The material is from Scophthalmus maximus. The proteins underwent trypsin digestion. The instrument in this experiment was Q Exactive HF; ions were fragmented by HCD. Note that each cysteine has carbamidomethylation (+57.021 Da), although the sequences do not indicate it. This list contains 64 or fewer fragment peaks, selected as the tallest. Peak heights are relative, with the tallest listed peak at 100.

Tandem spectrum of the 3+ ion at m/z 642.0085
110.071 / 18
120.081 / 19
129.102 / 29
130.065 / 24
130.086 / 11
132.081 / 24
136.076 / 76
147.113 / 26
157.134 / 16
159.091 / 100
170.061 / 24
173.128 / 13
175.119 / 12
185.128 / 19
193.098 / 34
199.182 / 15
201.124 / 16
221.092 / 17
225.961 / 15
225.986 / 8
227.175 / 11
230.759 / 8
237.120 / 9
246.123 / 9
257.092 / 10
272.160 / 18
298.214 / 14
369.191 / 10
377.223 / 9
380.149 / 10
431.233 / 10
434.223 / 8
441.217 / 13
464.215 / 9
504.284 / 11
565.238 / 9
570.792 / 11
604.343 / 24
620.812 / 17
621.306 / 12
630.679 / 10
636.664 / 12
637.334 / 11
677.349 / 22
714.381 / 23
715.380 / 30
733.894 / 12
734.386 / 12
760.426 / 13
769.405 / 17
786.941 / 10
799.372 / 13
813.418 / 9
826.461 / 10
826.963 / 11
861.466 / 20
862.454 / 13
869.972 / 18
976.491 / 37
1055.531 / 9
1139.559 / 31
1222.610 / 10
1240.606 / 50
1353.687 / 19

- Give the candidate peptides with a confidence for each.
  #1 WSLALLTYDTNEELKK, 0.99

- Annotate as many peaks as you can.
  y1-H2O at 129.102 | y1-NH3 at 130.086 | Imm-Y at 136.076 | y1 at 147.113 | LA-CO internal at 157.134 | Imm-W at 159.091 | SL-CO internal at 173.128 | LA internal at 185.128 | LL-CO internal at 199.182 | SL internal at 201.124 | LL internal at 227.175 | a2 at 246.123 | SLA internal at 272.160 | LAL internal at 298.214 | b3-H2O at 369.191 | TYD internal at 380.149 | y7++ at 431.233 | y10++ at 620.812 | y11++ at 677.349 | y12++ at 733.894 | y6 at 760.426 | y13++ at 769.405 | y7 at 861.466 | y8 at 976.491 | y9 at 1139.559 | y10-H2O at 1222.610 | y10 at 1240.606 | y11 at 1353.687

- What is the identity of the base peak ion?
  Peak m/z 159.091 -> Imm-W: the immonium ion of tryptophan.

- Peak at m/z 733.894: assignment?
  The ion y12++ accounts for m/z 733.894: the last 12 residues (LLTYDTNEELKK), charge 2+.

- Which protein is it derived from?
  folate gamma-glutamyl hydrolase (SMAX5B_001920, A0A2U9CYE0), residues 402 to 417 (not unique: other genes encoding it, 2).